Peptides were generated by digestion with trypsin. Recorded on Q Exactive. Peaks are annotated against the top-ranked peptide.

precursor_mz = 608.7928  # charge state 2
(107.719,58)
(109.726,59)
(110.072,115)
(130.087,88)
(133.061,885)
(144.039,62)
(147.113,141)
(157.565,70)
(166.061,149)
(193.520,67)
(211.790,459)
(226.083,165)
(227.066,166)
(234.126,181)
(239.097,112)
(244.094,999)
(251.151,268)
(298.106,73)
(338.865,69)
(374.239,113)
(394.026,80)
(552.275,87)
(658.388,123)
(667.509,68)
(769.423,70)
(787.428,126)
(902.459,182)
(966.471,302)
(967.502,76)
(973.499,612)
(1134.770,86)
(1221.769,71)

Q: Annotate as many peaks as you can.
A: 147.113 y1 +K, 374.239 y3 +QV, 658.388 y6 +NGI, 787.428 y7 +E, 902.459 y8 +D, 973.499 y9 +A, 244.094 b2 +DQ, 130.087 y1-17, 769.423 y7-18, 226.083 b2-18, 227.066 b2-17, 298.106 b3-17

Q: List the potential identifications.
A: DQADENGIQVK
Chance of being right: 99%
Competing matches: -